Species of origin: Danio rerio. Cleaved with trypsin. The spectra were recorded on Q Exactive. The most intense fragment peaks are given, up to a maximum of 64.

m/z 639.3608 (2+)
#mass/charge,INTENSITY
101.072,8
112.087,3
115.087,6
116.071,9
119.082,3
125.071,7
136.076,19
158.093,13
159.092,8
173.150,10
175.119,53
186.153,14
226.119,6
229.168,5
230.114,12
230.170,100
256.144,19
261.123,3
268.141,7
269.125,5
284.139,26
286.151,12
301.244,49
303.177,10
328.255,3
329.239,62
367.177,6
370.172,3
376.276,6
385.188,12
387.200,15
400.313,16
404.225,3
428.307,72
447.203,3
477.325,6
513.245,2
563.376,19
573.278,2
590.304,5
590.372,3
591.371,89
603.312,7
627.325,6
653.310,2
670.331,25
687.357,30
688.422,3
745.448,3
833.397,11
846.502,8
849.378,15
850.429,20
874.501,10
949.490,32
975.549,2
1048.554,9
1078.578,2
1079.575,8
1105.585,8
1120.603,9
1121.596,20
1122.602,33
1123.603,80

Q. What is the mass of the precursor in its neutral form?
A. With 1.00728 as the proton mass, (m/z − 1.00728) × 2 = 1276.707 Da.

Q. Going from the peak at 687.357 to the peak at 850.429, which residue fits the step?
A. gap=163.072; residue=tyrosine (Y); residue mass=163.063

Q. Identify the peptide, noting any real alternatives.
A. [TMT6plex]-VVYPWTQR - near certain, 99%

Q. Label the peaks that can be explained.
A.
101.072: immonium Q
112.087: immonium R-17
136.076: immonium Y
158.093: y1-17
159.092: immonium W
175.119: y1
230.114: internal-TQ
230.170: intact tag
256.144: internal-PW-28
261.123: internal-YP
284.139: internal-PW
286.151: y2-17
301.244: a1
303.177: y2
329.239: b1
367.177: internal-PWT-18
385.188: internal-PWT
387.200: y3-17
400.313: a2
404.225: y3
428.307: b2
447.203: internal-YPW
513.245: internal-PWTQ
563.376: a3
573.278: y4-17
590.304: y4
591.371: b3
670.331: y5-17
687.357: y5
688.422: b4
833.397: y6-17
846.502: a5
850.429: y6
874.501: b5
949.490: y7
975.549: b6

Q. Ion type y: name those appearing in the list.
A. y1, y2, y3, y4, y5, y6 and y7.

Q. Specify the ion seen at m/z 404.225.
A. The ion at m/z 404.225 is y3, corresponding to the last 3 residues (TQR), charge 1+.

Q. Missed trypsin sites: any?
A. No.

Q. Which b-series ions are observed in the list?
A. b1, b2, b3, b4, b5 and b6.